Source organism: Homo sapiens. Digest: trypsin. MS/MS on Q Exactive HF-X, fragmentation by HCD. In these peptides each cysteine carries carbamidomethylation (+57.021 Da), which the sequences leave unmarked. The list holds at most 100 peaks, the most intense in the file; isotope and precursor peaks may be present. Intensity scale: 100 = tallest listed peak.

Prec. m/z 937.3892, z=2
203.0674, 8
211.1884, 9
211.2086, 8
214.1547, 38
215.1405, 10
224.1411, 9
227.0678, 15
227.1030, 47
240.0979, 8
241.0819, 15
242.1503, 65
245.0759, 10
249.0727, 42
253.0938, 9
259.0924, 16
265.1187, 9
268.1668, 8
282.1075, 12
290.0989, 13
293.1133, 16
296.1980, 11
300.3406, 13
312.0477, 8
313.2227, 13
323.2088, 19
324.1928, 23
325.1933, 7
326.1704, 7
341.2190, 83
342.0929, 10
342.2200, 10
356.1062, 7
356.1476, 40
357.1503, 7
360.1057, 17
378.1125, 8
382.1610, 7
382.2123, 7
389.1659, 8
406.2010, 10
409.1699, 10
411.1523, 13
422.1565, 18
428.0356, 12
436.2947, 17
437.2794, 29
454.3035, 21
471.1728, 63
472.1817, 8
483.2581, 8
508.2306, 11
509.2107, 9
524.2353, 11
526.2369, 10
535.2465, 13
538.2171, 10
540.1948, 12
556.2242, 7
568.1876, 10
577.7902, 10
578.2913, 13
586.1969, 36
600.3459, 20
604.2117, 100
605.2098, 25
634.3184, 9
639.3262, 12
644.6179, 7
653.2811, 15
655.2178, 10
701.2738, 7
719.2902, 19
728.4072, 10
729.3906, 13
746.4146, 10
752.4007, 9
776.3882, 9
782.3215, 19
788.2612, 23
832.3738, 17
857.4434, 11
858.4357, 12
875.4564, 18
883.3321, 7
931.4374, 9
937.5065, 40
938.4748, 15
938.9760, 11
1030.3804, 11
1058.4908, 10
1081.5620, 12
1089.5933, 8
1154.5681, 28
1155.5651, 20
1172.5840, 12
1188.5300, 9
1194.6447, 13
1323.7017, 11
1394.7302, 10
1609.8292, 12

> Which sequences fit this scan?
QLVIYEEIS[Phospho]DPEEDD
Confidence: 0.99
Also possible: none

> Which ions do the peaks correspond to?
- y5, 604.2117
- b3, 341.2190
- b2, 242.1503
- internal DPEE, 471.1728
- internal PE, 227.1030
- y2, 249.0727
- internal PEE, 356.1476
- a2, 214.1547
- y5-H2O, 586.1969
- b4-NH3, 437.2794
- y5 13C, 605.2098
- b3-NH3, 324.1928
- y7-H3PO4, 788.2612
- b4, 454.3035
- b5-NH3, 600.3459
- b3-H2O, 323.2088
- b7, 875.4564
- internal YEE, 422.1565
- b4-H2O, 436.2947
- y3-H2O, 360.1057
- internal EE, 259.0924
- internal YE, 293.1133
- internal EE-H2O, 241.0819
- internal ED-H2O, 227.0678
- b6-NH3, 729.3906
- a3, 313.2227
- b10-H3PO4, 1172.5840
- b7-H2O, 857.4434
- y9-H3PO4, 1030.3804
- b6-H2O, 728.4072
- internal ED, 245.0759
- internal IYE, 406.2010
- b3 13C, 342.2200
- b6, 746.4146
- internal YE-CO, 265.1187
- b2-H2O, 224.1411
- y3, 378.1125
- b3-NH3 13C, 325.1933
- internal PEE 13C, 357.1503

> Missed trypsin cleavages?
The peptide contains none.

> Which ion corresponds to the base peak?
m/z 604.2117, ion y5, the last 5 residues (PEEDD), charge 1+.